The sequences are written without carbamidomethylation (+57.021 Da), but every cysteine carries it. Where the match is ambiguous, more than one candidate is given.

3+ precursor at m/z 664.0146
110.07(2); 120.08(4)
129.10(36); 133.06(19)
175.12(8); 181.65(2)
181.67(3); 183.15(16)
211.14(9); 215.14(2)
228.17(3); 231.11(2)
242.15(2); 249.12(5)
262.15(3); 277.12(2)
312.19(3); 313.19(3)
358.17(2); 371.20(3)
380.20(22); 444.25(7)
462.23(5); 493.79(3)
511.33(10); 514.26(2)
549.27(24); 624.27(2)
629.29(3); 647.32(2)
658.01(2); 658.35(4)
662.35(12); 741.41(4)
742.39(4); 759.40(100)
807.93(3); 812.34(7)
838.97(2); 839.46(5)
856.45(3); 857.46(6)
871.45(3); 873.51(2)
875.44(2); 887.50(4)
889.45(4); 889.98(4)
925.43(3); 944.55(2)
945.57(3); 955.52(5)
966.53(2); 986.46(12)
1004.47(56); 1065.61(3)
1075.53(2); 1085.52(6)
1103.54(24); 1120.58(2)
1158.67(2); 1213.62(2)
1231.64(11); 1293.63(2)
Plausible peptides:
  EFVDRLEDVKPLSSAER [99%]
Formula: C86H140N24O30
Monoisotopic mass: 1989.0167 Da
From protein: Heat-inducible transcription repressor HrcA (hrcA, P9WMK3)
Protein's organism: Mycobacterium tuberculosis
Measured neutral mass: 1989.022 Da
Labelled peaks:
* 120.08 = imm. F
* 175.12 = y1
* 183.15 = internal-PL-28
* 211.14 = internal-PL
* 228.17 = internal-VK
* 249.12 = a2
* 277.12 = b2
* 371.20 = y7-18^2+
* 380.20 = y7^2+
* 444.25 = y8^2+
* 462.23 = y4
* 493.79 = y9^2+
* 514.26 = internal-DRLE
* 549.27 = y5
* 647.32 = b5
* 658.01 = precursor-18^3+
* 658.35 = precursor-17^3+
* 662.35 = y6
* 741.41 = y13-18^2+
* 742.39 = b6-18
* 759.40 = y7
* 807.93 = y14^2+
* 857.46 = y15^2+
* 887.50 = y8
* 986.46 = b8-18
* 1004.47 = b8
* 1085.52 = b9-18
* 1103.54 = b9
* 1213.62 = b10-18
* 1231.64 = b10

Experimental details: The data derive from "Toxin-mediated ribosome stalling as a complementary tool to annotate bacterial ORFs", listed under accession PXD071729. Origin (species): Mycobacterium tuberculosis H37Rv. The protein sample was treated with trypsin for digestion. Acquisition instrument: Orbitrap Eclipse.